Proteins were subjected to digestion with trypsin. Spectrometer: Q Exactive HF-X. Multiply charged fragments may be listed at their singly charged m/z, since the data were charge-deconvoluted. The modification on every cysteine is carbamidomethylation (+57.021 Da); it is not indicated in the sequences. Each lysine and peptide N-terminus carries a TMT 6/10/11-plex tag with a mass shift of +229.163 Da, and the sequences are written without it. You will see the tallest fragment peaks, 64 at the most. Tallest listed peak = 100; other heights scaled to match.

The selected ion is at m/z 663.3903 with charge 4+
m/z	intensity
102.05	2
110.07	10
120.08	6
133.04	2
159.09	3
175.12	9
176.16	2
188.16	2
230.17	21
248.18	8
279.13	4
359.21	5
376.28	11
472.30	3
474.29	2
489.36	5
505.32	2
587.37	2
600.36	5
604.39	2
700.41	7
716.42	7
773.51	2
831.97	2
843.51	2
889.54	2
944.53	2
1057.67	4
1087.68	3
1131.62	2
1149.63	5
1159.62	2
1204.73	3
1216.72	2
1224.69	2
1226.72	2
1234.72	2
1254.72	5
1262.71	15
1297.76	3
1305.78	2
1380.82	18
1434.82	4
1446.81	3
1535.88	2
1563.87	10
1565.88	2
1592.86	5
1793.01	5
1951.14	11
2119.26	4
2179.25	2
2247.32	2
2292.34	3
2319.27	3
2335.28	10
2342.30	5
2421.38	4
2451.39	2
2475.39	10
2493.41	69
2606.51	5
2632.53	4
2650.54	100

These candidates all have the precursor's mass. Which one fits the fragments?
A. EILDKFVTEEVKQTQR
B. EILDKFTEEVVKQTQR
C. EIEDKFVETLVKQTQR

Best fit: B
Matched ions (b and y): 14 for A, 19 for B and 9 for C.

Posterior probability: 0.99
Peak identities:
mz,ion
102.05,E immonium
120.08,F immonium
175.12,y1
230.17,cleaved tag
359.21,b1
472.30,b2
600.36,y8-NH3(2+)
700.41,b4
831.97,b10(2+)
889.54,y5
1057.67,b5
1087.68,y7
1204.73,b6
1216.72,y8
1305.78,b7
1434.82,b8
1446.81,y10
1535.88,a9
1563.87,b9
1951.14,y12
2119.26,b12
2179.25,y14
2247.32,b13
2292.34,y15
2650.54,p